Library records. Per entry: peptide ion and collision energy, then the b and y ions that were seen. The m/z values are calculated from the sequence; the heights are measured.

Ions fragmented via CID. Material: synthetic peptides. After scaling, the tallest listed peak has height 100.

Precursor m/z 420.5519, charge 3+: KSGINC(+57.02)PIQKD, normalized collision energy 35
600.335[100.0] "y5"
300.671[84.1] "y5^2"
330.660[84.1] "b6^2"
563.805[37.4] "b10^2"
660.313[36.2] "b6"
390.198[34.2] "y3"
500.283[24.6] "b5"
262.140[18.5] "y2"
380.687[16.9] "y6^2"
499.758[10.9] "b9^2"
250.645[10.7] "b5^2"
503.282[10.6] "y4"
386.240[8.9] "b4"
566.277[8.3] "y10^2"
134.045[6.6] "y1"
379.187[6.2] "b7^2"
437.708[4.1] "y7^2"
870.450[3.2] "b8"
998.509[2.5] "b9"
522.761[2.4] "y9^2"
195.603[1.8] "y3^2"
760.366[1.8] "y6"
273.156[1.2] "b3"
216.134[1.1] "b2"
252.145[0.8] "y4^2"
494.250[0.3] "y8^2"
193.624[0.3] "b4^2"
757.366[0.3] "b7"
874.409[0.1] "y7"
137.081[0.1] "b3^2"

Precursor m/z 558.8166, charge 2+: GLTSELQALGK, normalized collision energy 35
913.499[100.0] "b9"
473.764[69.4] "y9^2"
629.398[44.6] "y6"
204.134[41.0] "y2"
845.473[34.4] "y8"
388.255[32.5] "y4"
946.520[29.8] "y9"
516.314[25.7] "y5"
729.378[22.2] "b7"
758.441[20.1] "y7"
488.235[15.3] "b5"
601.319[14.7] "b6"
800.415[13.4] "b8"
317.218[12.2] "y3"
272.160[10.6] "b3"
970.520[8.0] "b10"
171.113[3.5] "b2"
359.193[1.4] "b4"
530.306[0.9] "y10^2"
423.240[0.6] "y8^2"
315.203[0.2] "y6^2"
379.724[0.2] "y7^2"

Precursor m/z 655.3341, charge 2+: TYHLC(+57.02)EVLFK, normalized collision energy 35
523.279[100.0] "y8^2"
908.491[25.0] "y7"
795.407[19.3] "y6"
402.177[12.7] "b3"
1045.550[11.1] "y8"
1016.487[9.6] "b8"
903.403[6.4] "b7"
1163.555[5.6] "b9"
515.261[5.0] "b4"
294.181[4.8] "y2"
506.334[4.3] "y4"
604.810[4.3] "y9^2"
407.265[4.1] "y3"
804.334[3.7] "b6"
635.376[2.3] "y5"
675.292[1.4] "b5"
265.118[0.9] "b2"
508.747[0.7] "b8^2"
582.281[0.3] "b9^2"
452.205[0.3] "b7^2"
454.749[0.2] "y7^2"
398.207[0.1] "y6^2"
338.150[0.1] "b5^2"
318.192[0.1] "y5^2"
1208.613[0.1] "y9"

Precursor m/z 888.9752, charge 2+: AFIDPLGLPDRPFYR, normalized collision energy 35
665.867[100.0] "y11^2"
738.405[9.2] "y5"
582.303[3.6] "y4"
827.466[3.3] "b8"
657.361[2.9] "b6"
1039.546[2.3] "b10"
714.382[1.5] "b7"
1195.647[1.1] "b11"
950.484[0.8] "y7"
720.388[0.7] "b13^2"
1602.832[0.6] "b14"
723.380[0.6] "y12^2"
475.746[0.5] "y7^2"
560.799[0.5] "y9^2"
1120.590[0.4] "y9"
532.288[0.3] "y8^2"
617.341[0.3] "y10^2"
1330.727[0.3] "y11"
853.432[0.3] "y6"
853.457[0.3] "y14^2"
447.224[0.2] "b4"
1063.568[0.2] "y8"
779.922[0.1] "y13^2"
544.277[0.1] "b5"
485.251[0.1] "y3"
338.182[0.1] "y2"
332.197[0.1] "b3"
1439.768[0.1] "b13"
924.519[0.1] "b9"
598.327[0.1] "b11^2"
1445.754[0.1] "y12"
1292.700[0.1] "b12"
1558.838[0.1] "y13"

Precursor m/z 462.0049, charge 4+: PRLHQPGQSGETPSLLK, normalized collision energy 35
430.218[100.0] "b12^3"
316.685[96.1] "b5^2"
557.366[52.2] "y5"
396.535[50.8] "b11^3"
594.299[45.8] "b11^2"
504.304[31.8] "b4"
644.823[24.1] "b12^2"
529.778[22.2] "b10^2"
658.413[21.9] "y6"
329.710[18.3] "y6^2"
632.363[17.5] "b5"
279.186[16.6] "y5^2"
393.722[12.5] "b7^2"
501.267[11.9] "b9^2"
583.320[7.9] "y16^3"
787.456[6.9] "y7"
353.521[6.8] "b10^3"
260.197[5.5] "y2"
566.969[5.4] "b16^3"
394.232[5.2] "y7^2"
147.113[5.2] "y1"
334.514[5.0] "b9^3"
252.656[4.2] "b4^2"
607.325[4.1] "y12^2"
373.281[2.6] "y3"
365.211[2.4] "b6^2"
367.245[2.3] "b3"
305.503[2.2] "b8^3"
491.580[1.8] "b14^3"
793.408[1.8] "b15^2"
914.495[1.8] "b8"
254.161[1.7] "b2"
736.866[1.5] "b14^2"
422.742[1.3] "y8^2"
187.144[0.9] "y3^2"
786.437[0.9] "b7"
211.459[0.9] "b5^3"
168.773[0.8] "b4^3"
466.258[0.5] "y9^2"
671.354[0.4] "y13^2"
844.477[0.3] "y8"
462.569[0.3] "b13^3"
693.350[0.3] "b13^2"
262.817[0.2] "b7^3"
874.476[0.1] "y16^2"
849.950[0.1] "b16^2"
931.509[0.1] "y9"
457.751[0.1] "b8^2"
796.426[0.1] "y15^2"
1213.642[0.1] "y12"
184.126[0.1] "b3^2"
1059.568[0.1] "y10"
460.313[0.1] "y4"